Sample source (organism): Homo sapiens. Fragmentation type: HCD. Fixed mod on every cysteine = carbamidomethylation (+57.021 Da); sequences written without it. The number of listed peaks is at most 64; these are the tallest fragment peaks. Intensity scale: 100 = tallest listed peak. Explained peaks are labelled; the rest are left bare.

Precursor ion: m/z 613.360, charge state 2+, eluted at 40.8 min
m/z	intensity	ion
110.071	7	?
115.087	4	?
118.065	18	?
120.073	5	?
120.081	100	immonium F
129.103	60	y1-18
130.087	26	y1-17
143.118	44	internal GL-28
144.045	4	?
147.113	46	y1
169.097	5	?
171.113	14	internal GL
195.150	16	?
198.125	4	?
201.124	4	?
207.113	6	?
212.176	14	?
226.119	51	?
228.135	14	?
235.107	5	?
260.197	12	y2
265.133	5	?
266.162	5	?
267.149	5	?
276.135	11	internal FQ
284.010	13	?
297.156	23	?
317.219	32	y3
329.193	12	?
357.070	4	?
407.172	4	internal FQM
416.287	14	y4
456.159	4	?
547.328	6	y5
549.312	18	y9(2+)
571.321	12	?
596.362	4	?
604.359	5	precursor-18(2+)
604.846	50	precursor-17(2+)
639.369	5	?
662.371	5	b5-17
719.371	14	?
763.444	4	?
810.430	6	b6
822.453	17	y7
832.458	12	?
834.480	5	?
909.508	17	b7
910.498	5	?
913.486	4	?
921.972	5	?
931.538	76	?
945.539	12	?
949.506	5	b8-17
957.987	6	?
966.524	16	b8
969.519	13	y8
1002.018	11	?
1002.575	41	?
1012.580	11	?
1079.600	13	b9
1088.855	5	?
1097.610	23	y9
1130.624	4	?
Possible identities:
1. KKFFQMVGLK | 0.99
PTMs: none
Elemental formula: C59H96N14O12S
Calculated mass: 1224.7053 Da
Share of listed intensity explained: 55%
Bonds covered: 8 of 9
Source protein: Parvalbumin alpha (PVALB, P20472)
Protein's organism: Homo sapiens
Precursor neutral mass: 1224.705 Da